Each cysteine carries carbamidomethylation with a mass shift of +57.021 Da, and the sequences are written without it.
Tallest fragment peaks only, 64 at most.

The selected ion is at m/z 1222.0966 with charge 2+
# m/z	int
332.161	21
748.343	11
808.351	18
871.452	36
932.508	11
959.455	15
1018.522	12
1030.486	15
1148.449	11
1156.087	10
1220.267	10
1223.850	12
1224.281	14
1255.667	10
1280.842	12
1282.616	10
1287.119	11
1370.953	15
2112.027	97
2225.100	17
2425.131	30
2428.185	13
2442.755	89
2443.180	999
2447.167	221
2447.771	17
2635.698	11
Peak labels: 332.161 = b3 | 871.452 = y8 | 959.455 = b10 | 1018.522 = y9 | 1030.486 = b11 | 2112.027 = y20 | 2225.100 = y21 | 2443.180 = prec
Shortlist:
  M[Oxidation]ALPSSGEGLAFFTFPNIDSPTK - 0.90
Modifications: oxidation on M1; Elemental formula: C111H167N25O35S; Calculated mass: 2442.1777 Da; Precursor mass error: +0.4 ppm; Matched intensity: 69%; Cleavages seen: 6 of 22; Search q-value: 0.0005; Protein: Heme oxygenase 1 (Hmox1, P14901); Residues: 155-177; Species: Mus musculus; Peptide ends: one end was not made by the enzyme; Order taken from the database: M1-A2, P4-L10, F12-T14, P16-K23

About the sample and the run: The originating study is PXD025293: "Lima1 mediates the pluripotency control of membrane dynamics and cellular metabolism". The specimen is from Mus musculus. Recorded for this sample: treatment: proximity-dependent biotinylation of Lima1 interactors; extract: anti-biotin antibody enrichment of biotinylated peptides. Proteolysis was carried out with trypsin. Spectra were acquired on timsTOF Pro. Processing: isotope clusters collapsed and converted to charge 1; other peaks left as measured.